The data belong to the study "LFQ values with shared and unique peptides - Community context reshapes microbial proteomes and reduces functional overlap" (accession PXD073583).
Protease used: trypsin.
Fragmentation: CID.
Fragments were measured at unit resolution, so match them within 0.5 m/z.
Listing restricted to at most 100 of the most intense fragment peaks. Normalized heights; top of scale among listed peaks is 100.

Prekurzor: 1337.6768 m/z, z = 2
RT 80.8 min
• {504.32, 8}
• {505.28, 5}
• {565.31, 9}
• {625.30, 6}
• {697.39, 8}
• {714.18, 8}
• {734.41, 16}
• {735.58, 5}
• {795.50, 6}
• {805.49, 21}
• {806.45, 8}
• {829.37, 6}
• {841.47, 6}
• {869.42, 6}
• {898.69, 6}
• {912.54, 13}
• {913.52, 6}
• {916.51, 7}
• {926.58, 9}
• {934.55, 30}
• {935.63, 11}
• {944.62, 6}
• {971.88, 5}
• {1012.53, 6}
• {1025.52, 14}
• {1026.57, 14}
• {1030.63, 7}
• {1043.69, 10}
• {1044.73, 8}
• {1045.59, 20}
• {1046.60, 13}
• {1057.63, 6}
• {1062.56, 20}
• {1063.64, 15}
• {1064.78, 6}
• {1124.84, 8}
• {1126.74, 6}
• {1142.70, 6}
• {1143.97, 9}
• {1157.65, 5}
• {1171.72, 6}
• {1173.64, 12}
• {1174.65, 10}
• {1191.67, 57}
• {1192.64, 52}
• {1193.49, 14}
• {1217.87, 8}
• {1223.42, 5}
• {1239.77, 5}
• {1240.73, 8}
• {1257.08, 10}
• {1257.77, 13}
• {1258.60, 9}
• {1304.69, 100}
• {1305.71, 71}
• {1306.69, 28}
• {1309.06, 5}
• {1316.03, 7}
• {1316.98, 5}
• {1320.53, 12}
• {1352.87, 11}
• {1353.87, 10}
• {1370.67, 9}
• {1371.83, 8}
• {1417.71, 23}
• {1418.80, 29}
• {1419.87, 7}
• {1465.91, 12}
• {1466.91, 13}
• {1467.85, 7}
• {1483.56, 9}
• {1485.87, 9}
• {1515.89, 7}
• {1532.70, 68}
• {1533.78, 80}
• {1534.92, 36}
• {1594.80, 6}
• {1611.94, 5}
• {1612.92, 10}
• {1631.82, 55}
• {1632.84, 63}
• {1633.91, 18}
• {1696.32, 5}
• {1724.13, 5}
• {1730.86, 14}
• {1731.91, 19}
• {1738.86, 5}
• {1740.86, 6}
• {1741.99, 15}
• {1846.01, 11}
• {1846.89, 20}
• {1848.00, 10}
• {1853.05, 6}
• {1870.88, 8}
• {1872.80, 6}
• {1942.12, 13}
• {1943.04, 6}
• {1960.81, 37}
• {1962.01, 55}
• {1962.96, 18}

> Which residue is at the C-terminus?
K (lysine).

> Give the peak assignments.
504.32 is y4, 734.41 is y6 +TE, 805.49 is y7 +A, 934.55 is y8 +E, 1062.56 is y9 +Q, 1191.67 is y10 +E, 1304.69 is y11 +L, 1417.71 is y12 +I, 1532.70 is y13 +D, 1631.82 is y14 +V, 1730.86 is y15 +V, 1846.01 is y16 +D, 1960.81 is y17 +D, 1030.63 is y18^2 +V, 829.37 is b8, 944.62 is b9 +D, 1043.69 is b10 +V, 1142.70 is b11 +V, 1257.77 is b12 +D, 1370.67 is b13 +I, 1612.92 is b15 +LE, 1740.86 is b16 +Q, 1045.59 is y9-NH3, 1173.64 is y10-H2O, 926.58 is b9-H2O, 1025.52 is b10-H2O, 1026.57 is b10-NH3, 1239.77 is b12-H2O, 1465.91 is b14-H2O, 1594.80 is b15-H2O, 1853.05 is b17-NH3, 735.58 is y6+i, 806.45 is y7+i, 935.63 is y8+i, 1046.60 is y9-NH3+i, 1063.64 is y9+i, 1174.65 is y10-H2O+i, 1192.64 is y10+i, 1258.60 is b12+i, 1305.71 is y11+i, 1371.83 is b13+i, 1533.78 is y13+i, 1632.84 is y14+i

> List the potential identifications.
- MVGIITVDDVVDILEQEATEDIEK - 0.99

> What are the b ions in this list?
b8, b9, b10, b11, b12, b13, b15 and b16.